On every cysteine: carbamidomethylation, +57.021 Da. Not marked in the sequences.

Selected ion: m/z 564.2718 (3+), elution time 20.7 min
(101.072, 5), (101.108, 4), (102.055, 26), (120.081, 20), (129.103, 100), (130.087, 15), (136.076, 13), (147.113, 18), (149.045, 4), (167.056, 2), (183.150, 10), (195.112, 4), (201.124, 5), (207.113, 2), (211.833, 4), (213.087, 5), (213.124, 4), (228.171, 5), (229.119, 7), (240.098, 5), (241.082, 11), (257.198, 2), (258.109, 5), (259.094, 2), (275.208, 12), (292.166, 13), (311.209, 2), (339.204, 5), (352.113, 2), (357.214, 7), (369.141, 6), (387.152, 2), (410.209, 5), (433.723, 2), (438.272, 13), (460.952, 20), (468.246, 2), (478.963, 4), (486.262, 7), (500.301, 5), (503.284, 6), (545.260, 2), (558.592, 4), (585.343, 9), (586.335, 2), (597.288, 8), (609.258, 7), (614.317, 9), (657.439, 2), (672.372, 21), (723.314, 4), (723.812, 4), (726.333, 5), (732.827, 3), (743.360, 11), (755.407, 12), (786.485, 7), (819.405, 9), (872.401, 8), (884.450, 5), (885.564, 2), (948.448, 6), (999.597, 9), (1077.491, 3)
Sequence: KVEEQEEM[Oxidation]SFYKK
Match probability: 0.99
PTMs: oxidation on M8; Precursor error: +0.9 ppm; Intensity explained: 79%; Protein: Iron-only hydrogenase,electron-transferring subunit HymB-like (CD630_34060, Q180Q4); Location: 131-143; Organism: Clostridioides difficile; Neutral mass: 1689.794 Da; Stretches of unproven order: K1-V2
Marked peaks:
(101.072, 5) imm. Q, (101.108, 4) a1, (102.055, 26) imm. E, (120.081, 20) imm. F, (129.103, 100) y1-H2O, (130.087, 15) y1-NH3, (136.076, 13) imm. Y, (147.113, 18) y1, (149.045, 4) ?, (167.056, 2) ?, (183.150, 10) ?, (195.112, 4) ?, (201.124, 5) int VE-CO, (207.113, 2) ?, (211.833, 4) ?, (213.087, 5) ?, (213.124, 4) ?, (228.171, 5) b2, (229.119, 7) int VE, (240.098, 5) int EQ-H2O, (241.082, 11) int EE-H2O, (257.198, 2) y2-H2O, (258.109, 5) int EQ, (259.094, 2) int EE, (275.208, 12) y2, (292.166, 13) int YK, (311.209, 2) ?, (339.204, 5) b3-H2O, (352.113, 2) ?, (357.214, 7) b3, (369.141, 6) int EEQ-H2O, (387.152, 2) int EEQ, (410.209, 5) y6²⁺, (433.723, 2) ?, (438.272, 13) y3, (460.952, 20) ?, (468.246, 2) b4-H2O, (478.963, 4) ?, (486.262, 7) b4, (500.301, 5) ?, (503.284, 6) ?, (545.260, 2) ?, (558.592, 4) p-NH3³⁺, (585.343, 9) y4, (586.335, 2) ?, (597.288, 8) b5-NH3, (609.258, 7) ?, (614.317, 9) b5, (657.439, 2) ?, (672.372, 21) y5, (723.314, 4) y11-H2O²⁺, (723.812, 4) y11-NH3²⁺, (726.333, 5) b6-NH3, (732.827, 3) ?, (743.360, 11) b6, (755.407, 12) y6-CH4SO, (786.485, 7) ?, (819.405, 9) y6, (872.401, 8) b7, (884.450, 5) y7-CH4SO, (885.564, 2) ?, (948.448, 6) y7, (999.597, 9) ?, (1077.491, 3) y8

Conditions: Sample source (organism): Clostridioides difficile 630. Recorded for this sample: strain: 630; material: spores; extract: total spore proteins, urea 8 M. Digestion enzyme: trypsin. The instrument was Q Exactive HF, and the fragmentation method was HCD.